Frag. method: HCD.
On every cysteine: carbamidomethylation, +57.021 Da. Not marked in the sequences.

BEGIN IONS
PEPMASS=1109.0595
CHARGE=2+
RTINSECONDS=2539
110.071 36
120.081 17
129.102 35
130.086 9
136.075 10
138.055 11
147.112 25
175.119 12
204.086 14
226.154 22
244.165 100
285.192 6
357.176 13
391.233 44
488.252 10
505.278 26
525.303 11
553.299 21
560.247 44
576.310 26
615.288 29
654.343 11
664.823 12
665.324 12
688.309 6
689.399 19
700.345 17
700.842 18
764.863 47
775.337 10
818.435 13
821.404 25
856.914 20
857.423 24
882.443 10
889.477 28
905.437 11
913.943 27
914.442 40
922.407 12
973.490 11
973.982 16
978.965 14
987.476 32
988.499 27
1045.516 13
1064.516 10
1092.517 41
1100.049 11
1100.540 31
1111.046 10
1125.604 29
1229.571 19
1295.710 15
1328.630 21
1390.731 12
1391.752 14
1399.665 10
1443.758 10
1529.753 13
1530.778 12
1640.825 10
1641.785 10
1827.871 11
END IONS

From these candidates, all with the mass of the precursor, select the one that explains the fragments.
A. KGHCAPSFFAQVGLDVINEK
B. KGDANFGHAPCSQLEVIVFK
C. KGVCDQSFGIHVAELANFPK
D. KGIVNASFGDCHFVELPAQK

C (KGVCDQSFGIHVAELANFPK).

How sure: 99%
Annotated peaks:
147.112	y1
244.165	y2
391.233	y3
505.278	y4
576.310	y5
689.399	y6
818.435	y7
889.477	y8
1125.604	y10
1295.710	y12
285.192	b3
560.247	b5
688.309	b6
775.337	b7
922.407	b8
1092.517	b10
1229.571	b11
615.288	b11²⁺
1328.630	b12
664.823	b12²⁺
1399.665	b13
700.345	b13²⁺
764.863	b14²⁺
1641.785	b15
821.404	b15²⁺
856.914	b16²⁺
913.943	b17²⁺
987.476	b18²⁺
129.102	y1-H2O
130.086	y1-NH3
226.154	y2-H2O
488.252	y4-NH3
1640.825	y15-NH3
905.437	b17-NH3²⁺
978.965	b18-NH3²⁺
1064.516	a10
1100.049	precursor-H2O²⁺
1100.540	precursor-NH3²⁺
110.071	Imm-H
120.081	Imm-F
665.324	b12²⁺ isotope
700.842	b13²⁺ isotope
857.423	b16²⁺ isotope
914.442	b17²⁺ isotope